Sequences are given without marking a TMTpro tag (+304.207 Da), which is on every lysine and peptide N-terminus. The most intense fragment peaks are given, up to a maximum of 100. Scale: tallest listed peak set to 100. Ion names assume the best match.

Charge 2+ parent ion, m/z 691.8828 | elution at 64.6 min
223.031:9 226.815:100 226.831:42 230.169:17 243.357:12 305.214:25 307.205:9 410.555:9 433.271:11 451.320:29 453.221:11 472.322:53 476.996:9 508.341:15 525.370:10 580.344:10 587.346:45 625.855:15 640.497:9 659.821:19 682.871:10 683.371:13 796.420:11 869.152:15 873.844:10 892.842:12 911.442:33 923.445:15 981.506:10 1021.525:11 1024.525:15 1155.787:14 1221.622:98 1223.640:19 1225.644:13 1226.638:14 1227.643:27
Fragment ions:
- 305.214: intact tag
- 433.271: b1
- 472.322: y4
- 580.344: b2
- 587.346: y5
- 682.871: prec-H2O++
- 683.371: prec-NH3++
- 796.420: b4
- 911.442: b5
- 1024.525: b6
Putative peptide: QFTDDLIAR, 99%
Modifications: only the fixed ones; Formula: C55[13C]7H100N14[15N]2O19; Error: -1.1 ppm; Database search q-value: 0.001; Observed mass: 1381.751 Da; Stretches of unproven order: T3-D4, I7-R9

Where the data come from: The sample was digested using trypsin. Spectra from Orbitrap Fusion Lumos.